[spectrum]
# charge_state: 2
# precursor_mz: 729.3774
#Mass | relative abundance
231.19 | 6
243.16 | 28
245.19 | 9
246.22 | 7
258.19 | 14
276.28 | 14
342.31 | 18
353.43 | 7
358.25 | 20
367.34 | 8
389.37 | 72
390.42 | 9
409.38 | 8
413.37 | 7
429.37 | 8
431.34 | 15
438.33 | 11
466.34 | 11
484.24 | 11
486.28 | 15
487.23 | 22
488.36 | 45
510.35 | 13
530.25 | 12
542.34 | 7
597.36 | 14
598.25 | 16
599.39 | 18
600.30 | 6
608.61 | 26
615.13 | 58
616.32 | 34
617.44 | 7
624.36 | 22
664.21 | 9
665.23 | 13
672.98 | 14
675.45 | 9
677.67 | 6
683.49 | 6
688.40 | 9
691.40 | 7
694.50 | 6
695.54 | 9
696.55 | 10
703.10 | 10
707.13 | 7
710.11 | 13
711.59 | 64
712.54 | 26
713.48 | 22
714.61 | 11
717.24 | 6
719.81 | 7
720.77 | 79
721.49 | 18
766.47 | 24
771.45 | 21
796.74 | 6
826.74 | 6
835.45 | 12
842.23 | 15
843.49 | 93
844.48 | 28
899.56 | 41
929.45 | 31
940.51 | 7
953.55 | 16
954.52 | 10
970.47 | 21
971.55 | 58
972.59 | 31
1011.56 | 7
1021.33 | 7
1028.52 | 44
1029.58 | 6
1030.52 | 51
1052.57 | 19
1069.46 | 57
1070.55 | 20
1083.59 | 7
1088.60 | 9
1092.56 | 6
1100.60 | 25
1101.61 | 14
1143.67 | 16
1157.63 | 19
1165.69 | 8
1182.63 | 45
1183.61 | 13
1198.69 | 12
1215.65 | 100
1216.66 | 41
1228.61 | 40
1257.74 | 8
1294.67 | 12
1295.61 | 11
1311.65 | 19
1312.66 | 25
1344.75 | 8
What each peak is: b2 at 243.16; y2-H2O at 258.19; y2 at 276.28; b3 at 358.25; y3 at 389.37; y3 iso1 at 390.42; y7-H2O^2+ at 413.37; y8^2+ at 486.28; b4 at 487.23; y4 at 488.36; b5-H2O at 597.36; b5-NH3 at 598.25; y5-NH3 or y10-H2O^2+ at 599.39; y10^2+ at 608.61; b5 at 615.13; y11^2+ at 672.98; parent-H2O^2+ at 720.77; y7 at 843.49; y7 iso1 at 844.48; b8 at 970.47; y8 at 971.55; y8 iso1 at 972.59; b9-NH3 at 1052.57; b9 at 1069.46; b9 iso1 at 1070.55; y9-NH3 at 1083.59; y9 at 1100.60; y9 iso1 at 1101.61; b10-NH3 at 1165.69; b10 at 1182.63; b10 iso1 at 1183.61; y10 at 1215.65; y10 iso1 at 1216.66; b11-NH3 at 1294.67; b11-NH3 iso1 at 1295.61; b11 at 1311.65; y11 at 1344.75
Ranked matches:
  IEDEQINQVIEK | very high, 99%
Elemental formula: C62H104N16O24
Calculated mass: 1456.7409 Da
Mass error: -0.5 ppm
Explained intensity: 54%
Measured neutral mass: 1456.740 Da
Residues the ladder does not order: I6-Q8

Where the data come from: Organisms in this study: Bathymodiolus thermophilus and Bathymodiolus azoricus. Digestion of the proteins employed trypsin. Fragments were measured at unit resolution, so match them within 0.5 m/z.